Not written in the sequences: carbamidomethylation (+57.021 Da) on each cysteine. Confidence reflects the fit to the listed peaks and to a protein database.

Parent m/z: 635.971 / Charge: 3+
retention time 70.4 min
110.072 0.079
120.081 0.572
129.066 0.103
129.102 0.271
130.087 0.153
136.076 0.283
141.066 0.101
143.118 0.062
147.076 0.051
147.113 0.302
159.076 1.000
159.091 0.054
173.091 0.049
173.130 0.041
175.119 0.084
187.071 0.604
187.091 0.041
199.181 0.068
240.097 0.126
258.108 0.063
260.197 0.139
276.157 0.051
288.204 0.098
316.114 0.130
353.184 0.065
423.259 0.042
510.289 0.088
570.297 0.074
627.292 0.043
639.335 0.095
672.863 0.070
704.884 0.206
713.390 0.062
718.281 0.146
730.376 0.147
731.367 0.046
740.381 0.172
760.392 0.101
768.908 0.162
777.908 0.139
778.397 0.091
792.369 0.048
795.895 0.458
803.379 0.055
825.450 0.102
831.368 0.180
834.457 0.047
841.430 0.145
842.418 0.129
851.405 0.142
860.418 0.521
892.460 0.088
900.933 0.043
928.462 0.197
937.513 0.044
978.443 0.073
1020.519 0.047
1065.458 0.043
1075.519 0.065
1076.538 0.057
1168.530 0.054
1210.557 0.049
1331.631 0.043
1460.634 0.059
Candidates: {"DAEMDRIFSTTESYLK": 0.90}
Mods: none
Elemental formula: C82H128N20O30S
Intensity explained: 67%
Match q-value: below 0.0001
Source protein: Nuclear cap-binding protein subunit 1 (Ncbp1, Q3UYV9)
Position in protein: 189-204
Species: Mus musculus
Observed mass: 1904.891 Da
Stretches of unproven order: D1-A2
Explained peaks: {"147.113": "y1", "260.197": "y2", "423.259": "y3", "510.289": "y4", "639.335": "y5", "740.381": "y6", "841.430": "y7", "928.462": "y8", "1075.519": "y9", "672.863": "y11 2+", "730.376": "y12 2+", "795.895": "y13 2+", "860.418": "y14 2+", "187.071": "b2", "316.114": "b3", "718.281": "b6", "831.368": "b7", "978.443": "b8", "1065.458": "b9", "129.102": "y1-H2O", "130.087": "y1-NH3", "851.405": "y14-H2O 2+", "159.076": "a2", "120.081": "Imm-F", "136.076": "Imm-Y"}

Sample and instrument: Species in the dataset: Homo sapiens and Mus musculus. The sample: strain: C57BL/6; material: cerebellum; genotype: Sacs knockout; extract: whole tissue lysate (8 M urea); method: Orbitrap Exploris 480. Protease used: trypsin. Precursor fragmentation: HCD.